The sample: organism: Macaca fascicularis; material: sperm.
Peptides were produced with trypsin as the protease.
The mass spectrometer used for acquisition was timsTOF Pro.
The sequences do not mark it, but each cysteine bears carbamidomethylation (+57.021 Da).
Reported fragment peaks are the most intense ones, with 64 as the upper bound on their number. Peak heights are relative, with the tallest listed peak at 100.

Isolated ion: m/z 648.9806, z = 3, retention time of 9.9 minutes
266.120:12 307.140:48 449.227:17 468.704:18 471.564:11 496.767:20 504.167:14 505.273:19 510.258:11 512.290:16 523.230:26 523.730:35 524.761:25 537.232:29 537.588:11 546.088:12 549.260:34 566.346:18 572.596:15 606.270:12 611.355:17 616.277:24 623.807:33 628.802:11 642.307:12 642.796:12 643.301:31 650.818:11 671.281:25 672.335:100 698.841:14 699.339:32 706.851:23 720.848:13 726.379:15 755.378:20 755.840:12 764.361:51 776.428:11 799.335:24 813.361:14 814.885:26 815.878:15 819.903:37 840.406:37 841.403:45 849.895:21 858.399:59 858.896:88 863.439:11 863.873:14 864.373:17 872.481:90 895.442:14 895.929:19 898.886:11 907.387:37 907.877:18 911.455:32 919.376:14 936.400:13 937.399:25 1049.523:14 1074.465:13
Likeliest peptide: HQYNQQHHPLLLECK [99%]
Modifications: only the fixed ones | Precursor mass error: -11.5 ppm | Explained intensity: 36% | Observed mass: 1943.920 Da | Peptide ends: one end was not made by the enzyme
Fragment annotation: b2+ 266.120; y2+ 307.140; b7++ 468.704; y8-NH3++ 496.767; y8++ 505.273; b8++ 537.232; y4+ 549.260; internal-PLLLE 566.346; b10++ 642.307; precursor-NH3+++ 643.301; b5+ 671.281; b11++ 698.841; internal-PLLLEC 726.379; b12++ 755.378; b6+ 799.335; b13++ 819.903; y13++ 840.406; y7+ 872.481; y14-H2O++ 895.442; y14-NH3++ 895.929; b7-NH3+ 919.376; b7+ 936.400